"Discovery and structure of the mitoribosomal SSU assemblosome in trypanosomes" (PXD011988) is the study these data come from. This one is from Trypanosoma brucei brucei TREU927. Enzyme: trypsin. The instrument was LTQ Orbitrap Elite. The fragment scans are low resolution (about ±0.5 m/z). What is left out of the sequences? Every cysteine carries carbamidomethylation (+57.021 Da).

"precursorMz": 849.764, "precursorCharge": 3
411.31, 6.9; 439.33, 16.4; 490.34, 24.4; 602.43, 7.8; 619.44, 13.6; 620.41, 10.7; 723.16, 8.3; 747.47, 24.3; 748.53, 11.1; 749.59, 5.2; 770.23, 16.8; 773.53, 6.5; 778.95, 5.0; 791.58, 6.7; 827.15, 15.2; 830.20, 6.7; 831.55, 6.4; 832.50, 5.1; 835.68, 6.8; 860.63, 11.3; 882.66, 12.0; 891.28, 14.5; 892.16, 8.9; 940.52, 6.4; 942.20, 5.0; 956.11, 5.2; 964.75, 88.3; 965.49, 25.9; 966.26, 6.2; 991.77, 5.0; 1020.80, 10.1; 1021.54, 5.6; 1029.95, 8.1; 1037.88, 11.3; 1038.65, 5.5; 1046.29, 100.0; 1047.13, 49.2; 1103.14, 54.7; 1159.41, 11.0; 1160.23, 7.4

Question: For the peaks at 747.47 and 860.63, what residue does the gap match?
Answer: Subtraction gives 113.16, which matches the residue mass of leucine or isoleucine (L/I) (113.08).

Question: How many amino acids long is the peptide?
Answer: 21 amino acid residues.

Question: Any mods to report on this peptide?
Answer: No.

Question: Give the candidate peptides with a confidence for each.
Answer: ETLLYFQAHPINEMIQEPFAR (99%)

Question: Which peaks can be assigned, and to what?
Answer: 1046.29 = y17++ | 964.75 = y16++ | 490.34 = y4+ | 747.47 = y6+ | 770.23 = b13-H2O++ | 439.33 = b4-H2O+ | 827.15 = y14++ | 891.28 = y15++ | 619.44 = y5+ | 860.63 = y7+ | 748.53 = y6+ iso1 | 1159.41 = y19++ | 1020.80 = b17-H2O++ | 723.16 = y12++ | 1029.95 = b17++ | 835.68 = b14-H2O++ | 791.58 = y13++ | 778.95 = b13++

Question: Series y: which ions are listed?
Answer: y4, y5, y6, y7, y12, y13, y14, y15, y16, y17 and y19.

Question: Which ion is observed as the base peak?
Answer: That's y17++ at m/z 1046.29, in other words the last 17 residues (YFQAHPINEMIQEPFAR), charge 2+.

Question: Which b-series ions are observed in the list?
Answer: b13 and b17.